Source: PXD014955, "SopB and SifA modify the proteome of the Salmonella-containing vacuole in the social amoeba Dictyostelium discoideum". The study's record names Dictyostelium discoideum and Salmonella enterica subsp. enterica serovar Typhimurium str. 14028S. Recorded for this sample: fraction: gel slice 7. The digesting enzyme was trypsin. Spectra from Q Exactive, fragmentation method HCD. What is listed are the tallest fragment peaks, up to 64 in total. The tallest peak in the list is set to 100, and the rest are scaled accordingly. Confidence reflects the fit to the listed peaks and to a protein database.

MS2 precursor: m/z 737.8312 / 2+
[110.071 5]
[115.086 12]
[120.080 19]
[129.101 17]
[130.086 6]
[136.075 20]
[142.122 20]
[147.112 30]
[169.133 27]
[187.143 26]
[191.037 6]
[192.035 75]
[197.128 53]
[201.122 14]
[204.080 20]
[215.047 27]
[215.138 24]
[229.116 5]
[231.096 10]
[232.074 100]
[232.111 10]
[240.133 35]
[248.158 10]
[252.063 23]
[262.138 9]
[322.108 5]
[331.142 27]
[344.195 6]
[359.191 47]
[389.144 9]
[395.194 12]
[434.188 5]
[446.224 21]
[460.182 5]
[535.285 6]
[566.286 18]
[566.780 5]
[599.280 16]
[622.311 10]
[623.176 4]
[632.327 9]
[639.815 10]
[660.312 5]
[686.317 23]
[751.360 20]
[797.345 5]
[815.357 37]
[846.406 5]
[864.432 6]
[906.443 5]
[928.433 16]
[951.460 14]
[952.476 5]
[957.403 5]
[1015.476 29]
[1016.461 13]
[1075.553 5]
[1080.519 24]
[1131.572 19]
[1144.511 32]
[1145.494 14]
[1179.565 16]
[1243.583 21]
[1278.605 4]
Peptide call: AC(+57.02)VESIESGFM(+15.99)TK
Confidence: confident, 99%
Precursor error: -0.1 ppm
Explained intensity: 42%
Bonds covered: 10 of 12
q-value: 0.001
Protein match: Isocitrate dehydrogenase [NADP], mitochondrial (idhM, Q75JR2)
Protein's organism: Dictyostelium discoideum
Measured neutral mass: 1473.648 Da
Peak annotations:
immonium F 120.080
y1-H2O 129.101
y1-NH3 130.086
y1 147.112
a2 204.080
b2 232.074
y2 248.158
b3 331.142
int. C(+57.02)VE 389.144
y3 395.194
b4 460.182
y5-CH4SO 535.285
y5 599.280
y6 686.317
y7-CH4SO 751.360
y7-H2O 797.345
y7 815.357
y8 928.433
y9 1015.476
y10-CH4SO 1080.519
y10 1144.511
y11 1243.583